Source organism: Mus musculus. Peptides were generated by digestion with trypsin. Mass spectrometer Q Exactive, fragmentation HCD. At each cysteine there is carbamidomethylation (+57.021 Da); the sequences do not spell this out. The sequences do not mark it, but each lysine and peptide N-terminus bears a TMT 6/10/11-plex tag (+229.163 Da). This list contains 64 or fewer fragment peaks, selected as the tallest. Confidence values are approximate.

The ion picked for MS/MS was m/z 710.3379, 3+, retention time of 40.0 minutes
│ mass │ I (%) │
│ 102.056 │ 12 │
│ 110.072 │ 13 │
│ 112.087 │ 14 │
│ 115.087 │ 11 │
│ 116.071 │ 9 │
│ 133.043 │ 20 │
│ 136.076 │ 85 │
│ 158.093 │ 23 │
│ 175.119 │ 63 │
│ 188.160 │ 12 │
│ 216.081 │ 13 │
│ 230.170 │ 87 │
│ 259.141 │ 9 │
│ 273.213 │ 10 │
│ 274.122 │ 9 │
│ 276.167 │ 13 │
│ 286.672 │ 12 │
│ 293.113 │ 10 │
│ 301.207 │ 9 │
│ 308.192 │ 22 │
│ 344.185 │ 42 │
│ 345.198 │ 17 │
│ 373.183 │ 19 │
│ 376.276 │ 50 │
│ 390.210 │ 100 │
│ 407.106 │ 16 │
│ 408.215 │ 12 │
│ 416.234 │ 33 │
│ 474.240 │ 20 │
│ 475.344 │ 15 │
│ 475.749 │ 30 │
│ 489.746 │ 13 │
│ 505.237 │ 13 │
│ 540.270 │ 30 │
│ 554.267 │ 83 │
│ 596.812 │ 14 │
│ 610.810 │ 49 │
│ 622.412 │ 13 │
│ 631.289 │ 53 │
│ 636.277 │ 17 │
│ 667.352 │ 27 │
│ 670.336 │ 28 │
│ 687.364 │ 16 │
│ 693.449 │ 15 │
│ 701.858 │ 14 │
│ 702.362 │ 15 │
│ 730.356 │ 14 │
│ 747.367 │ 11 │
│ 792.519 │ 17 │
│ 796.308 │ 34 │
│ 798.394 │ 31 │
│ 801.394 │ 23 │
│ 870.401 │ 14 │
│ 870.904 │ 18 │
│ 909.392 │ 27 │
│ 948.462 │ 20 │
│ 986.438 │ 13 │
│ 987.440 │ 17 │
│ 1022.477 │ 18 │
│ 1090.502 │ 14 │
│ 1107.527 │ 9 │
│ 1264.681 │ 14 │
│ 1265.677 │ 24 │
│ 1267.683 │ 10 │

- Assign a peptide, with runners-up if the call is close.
  ADRDQYELLCMDNTR
Assignment confidence: high
Competing matches: none close

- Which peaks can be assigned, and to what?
  y1 +R 175.119, y2 +T 276.167, y3 +N 390.210, y4 +D 505.237, y5 +M 636.277, y6 +C 796.308, y7 +L 909.392, y8 +L 1022.477, b1 +A 301.207, b2 +D 416.234, b3++ +R 286.672, b4 +D 687.364, b4++ 344.185, b5++ +Q 408.215, b6++ +Y 489.746, b7 +E 1107.527, b7++ 554.267, b8++ +L 610.810, b9++ +L 667.352, b10++ +C 747.367, b12++ +MD 870.401, y1-NH3 158.093, y2-NH3 259.141, y3-NH3 373.183, b4-NH3 670.336, b5-NH3 798.394, b7-NH3 1090.502, a1 273.213, internal-LC 274.122, internal-YE 293.113, internal-CMD 407.106, imm E 102.056, imm R-NH3 112.087, imm C(cam) 133.043, imm Y 136.076, intact tag 230.170, b12++ isotope 870.904